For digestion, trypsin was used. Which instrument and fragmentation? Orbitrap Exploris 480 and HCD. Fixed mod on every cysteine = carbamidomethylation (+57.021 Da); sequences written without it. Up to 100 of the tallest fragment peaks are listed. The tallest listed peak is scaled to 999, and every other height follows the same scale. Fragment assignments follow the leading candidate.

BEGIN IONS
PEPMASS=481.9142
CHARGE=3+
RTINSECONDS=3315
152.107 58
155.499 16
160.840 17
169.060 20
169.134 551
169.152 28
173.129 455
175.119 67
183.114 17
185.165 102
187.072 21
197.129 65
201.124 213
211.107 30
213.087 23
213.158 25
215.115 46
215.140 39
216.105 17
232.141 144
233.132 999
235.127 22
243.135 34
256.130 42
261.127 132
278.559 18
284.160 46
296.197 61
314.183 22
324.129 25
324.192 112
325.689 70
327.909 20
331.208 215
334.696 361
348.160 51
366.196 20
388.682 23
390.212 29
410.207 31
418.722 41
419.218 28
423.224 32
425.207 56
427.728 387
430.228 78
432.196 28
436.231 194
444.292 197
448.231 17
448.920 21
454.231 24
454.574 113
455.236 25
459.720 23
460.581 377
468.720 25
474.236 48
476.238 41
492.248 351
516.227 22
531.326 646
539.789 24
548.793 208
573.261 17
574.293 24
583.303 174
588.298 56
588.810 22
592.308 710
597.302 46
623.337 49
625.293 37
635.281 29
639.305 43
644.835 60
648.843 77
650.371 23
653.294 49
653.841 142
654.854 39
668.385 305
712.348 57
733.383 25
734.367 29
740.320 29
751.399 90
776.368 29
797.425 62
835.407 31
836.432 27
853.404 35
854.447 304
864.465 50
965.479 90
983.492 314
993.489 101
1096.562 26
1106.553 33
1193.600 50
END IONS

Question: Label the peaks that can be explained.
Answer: 175.119 is y1 +R, 232.141 is y2 +G, 331.208 is y3 +V, 444.292 is y4 +I, 531.326 is y5 +S, 668.385 is y6 +H, 334.696 is y6 2+, 797.425 is y7 +E, 854.447 is y8 +G, 427.728 is y8 2+, 983.492 is y9 +E, 492.248 is y9 2+, 548.793 is y10 2+ +L, 366.196 is y10 3+, 592.308 is y11 2+ +S, 648.843 is y12 2+ +I, 261.127 is b2 +M(ox)I, 348.160 is b3 +S, 215.115 is y2-NH3, 314.183 is y3-NH3, 650.371 is y6-H2O, 325.689 is y6-H2O 2+, 390.212 is y7-H2O 2+, 836.432 is y8-H2O, 418.722 is y8-H2O 2+, 419.218 is y8-NH3 2+, 965.479 is y9-H2O, 539.789 is y10-H2O 2+, 583.303 is y11-H2O 2+, 197.129 is b2-CH4SO, 284.160 is b3-CH4SO, 712.348 is b7-CH4SO, 233.132 is a2, 460.581 is parent-CH4SO 3+, 476.238 is parent-NH3 3+, 169.060 is internal EG-H2O, 173.129 is internal IS-CO, 183.114 is internal IS-H2O, 185.165 is internal IV-CO, 187.072 is internal EG, 201.124 is internal IS, 213.158 is internal IV, 215.140 is internal LE-CO, 243.135 is internal LE, 324.129 is internal GEH

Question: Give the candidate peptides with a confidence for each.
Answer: M(ox)ISLEGEHSIVGR
Estimated confidence: 99%